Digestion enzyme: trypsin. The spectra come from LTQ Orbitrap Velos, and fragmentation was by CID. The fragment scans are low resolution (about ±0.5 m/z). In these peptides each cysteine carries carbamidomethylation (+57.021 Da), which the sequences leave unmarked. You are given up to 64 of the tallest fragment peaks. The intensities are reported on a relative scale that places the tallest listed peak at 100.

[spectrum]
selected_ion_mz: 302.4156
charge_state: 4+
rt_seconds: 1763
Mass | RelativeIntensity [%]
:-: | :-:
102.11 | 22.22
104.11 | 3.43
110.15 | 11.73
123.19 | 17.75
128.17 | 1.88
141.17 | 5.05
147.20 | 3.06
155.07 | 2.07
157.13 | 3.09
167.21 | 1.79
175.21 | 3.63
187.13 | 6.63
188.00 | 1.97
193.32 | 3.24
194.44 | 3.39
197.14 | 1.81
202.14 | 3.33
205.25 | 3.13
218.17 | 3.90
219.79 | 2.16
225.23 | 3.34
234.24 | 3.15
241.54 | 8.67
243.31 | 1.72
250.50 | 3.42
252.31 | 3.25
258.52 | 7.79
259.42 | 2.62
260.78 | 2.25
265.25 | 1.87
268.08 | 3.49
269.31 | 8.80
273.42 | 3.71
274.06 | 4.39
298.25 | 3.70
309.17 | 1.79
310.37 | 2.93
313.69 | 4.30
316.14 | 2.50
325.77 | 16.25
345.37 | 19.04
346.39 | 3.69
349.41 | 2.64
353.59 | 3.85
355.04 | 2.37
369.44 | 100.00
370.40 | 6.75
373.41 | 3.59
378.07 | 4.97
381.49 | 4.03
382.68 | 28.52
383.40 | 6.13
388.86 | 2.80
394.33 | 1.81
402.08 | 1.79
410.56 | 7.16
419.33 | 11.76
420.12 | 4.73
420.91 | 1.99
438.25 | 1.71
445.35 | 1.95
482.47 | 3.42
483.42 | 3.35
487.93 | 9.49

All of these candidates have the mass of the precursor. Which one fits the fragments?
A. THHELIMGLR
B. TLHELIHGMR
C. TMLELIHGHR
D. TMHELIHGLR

D; TMHELIHGLR.

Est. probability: 0.99
Annotated peaks: {"y9+++": 369.44, "y3": 345.37, "y8+++": 325.77, "y7++": 419.33, "imm H": 110.15, "y8++": 487.93, "y1": 175.21, "imm M": 104.11}